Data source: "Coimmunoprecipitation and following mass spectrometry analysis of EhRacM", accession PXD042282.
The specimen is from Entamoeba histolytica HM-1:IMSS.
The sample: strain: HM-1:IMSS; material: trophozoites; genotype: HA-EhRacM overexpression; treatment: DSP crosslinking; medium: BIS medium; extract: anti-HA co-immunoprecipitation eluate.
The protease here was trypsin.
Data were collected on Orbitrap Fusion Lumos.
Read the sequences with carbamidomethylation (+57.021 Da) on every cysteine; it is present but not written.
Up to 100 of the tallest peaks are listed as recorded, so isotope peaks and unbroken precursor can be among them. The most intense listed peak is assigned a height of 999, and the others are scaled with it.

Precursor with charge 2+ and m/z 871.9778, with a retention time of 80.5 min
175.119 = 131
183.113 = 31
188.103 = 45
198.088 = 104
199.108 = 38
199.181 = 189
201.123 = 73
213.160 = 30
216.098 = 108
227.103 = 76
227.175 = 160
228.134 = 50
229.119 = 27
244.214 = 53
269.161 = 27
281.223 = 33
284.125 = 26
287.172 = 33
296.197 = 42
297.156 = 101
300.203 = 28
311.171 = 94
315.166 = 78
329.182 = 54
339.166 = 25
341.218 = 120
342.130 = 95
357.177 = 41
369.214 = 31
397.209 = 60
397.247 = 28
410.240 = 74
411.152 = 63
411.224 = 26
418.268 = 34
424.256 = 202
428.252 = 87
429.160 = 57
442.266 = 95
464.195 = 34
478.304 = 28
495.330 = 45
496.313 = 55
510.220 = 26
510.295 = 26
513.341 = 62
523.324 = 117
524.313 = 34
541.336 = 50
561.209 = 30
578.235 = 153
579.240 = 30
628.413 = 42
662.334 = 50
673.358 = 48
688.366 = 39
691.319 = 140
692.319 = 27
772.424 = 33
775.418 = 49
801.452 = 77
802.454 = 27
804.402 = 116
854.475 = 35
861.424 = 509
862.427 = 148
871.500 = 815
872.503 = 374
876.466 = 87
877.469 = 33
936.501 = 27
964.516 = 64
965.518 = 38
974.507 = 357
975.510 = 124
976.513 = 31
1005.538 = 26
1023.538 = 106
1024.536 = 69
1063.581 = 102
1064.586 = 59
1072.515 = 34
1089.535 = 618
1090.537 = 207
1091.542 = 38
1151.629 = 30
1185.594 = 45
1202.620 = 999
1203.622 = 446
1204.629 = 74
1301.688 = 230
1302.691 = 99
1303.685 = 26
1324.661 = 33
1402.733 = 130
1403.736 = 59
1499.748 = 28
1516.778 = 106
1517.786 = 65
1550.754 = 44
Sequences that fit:
1) LLNTVIDLGLINCER - 99%
Modifications: only the fixed ones
Precursor mass error: +0.8 ppm
Matched intensity: 67%
Cleavages seen: 12 of 14
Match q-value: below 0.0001
From protein: Threonine dehydratase, putative (EHI_049910, C4LUI9)
Order not shown by the fragments: C13-E14
Matched peaks: 175.119 (y1); 464.195 (y3); 578.235 (y4); 691.319 (y5); 804.402 (y6); 861.424 (y7); 974.507 (y8); 1089.535 (y9); 1202.620 (y10); 1301.688 (y11); 1402.733 (y12); 1516.778 (y13); 227.175 (b2); 341.218 (b3); 442.266 (b4); 541.336 (b5); 561.209 (y4-NH3); 1072.515 (y9-NH3); 1185.594 (y10-NH3); 1499.748 (y13-NH3); 424.256 (b4-H2O); 523.324 (b5-H2O); 524.313 (b5-NH3); 199.181 (a2); 513.341 (a5); 183.113 (int. TV-H2O); 188.103 (int. NT-CO); 198.088 (int. NT-H2O); 201.123 (int. TV); 213.160 (int. VI); 216.098 (int. NT); 228.134 (int. LN); 229.119 (int. ID); 297.156 (int. NTV-H2O); 311.171 (int. LNT-H2O); 315.166 (int. NTV); 329.182 (int. LNT); 428.252 (int. LNTV); 579.240 (y4+i); 692.319 (y5+i); 862.427 (y7+i); 975.510 (y8+i); 976.513 (y8+2i); 1090.537 (y9+i); 1091.542 (y9+2i); 1203.622 (y10+i); 1204.629 (y10+2i); 1302.691 (y11+i); 1303.685 (y11+2i); 1403.736 (y12+i); 1517.786 (y13+i)
Probably co-isolated: KYPEGIIYVPEDSVFTIEDASIK, charge 3, m/z 871.78; its peaks: 418.268 (y4); 662.334 (y6); 688.366 (b6); 775.418 (y7); 801.452 (b7); 876.466 (y8); 964.516 (b8); 1023.538 (y9); 1063.581 (b9); 1324.661 (y12); 1550.754 (y14)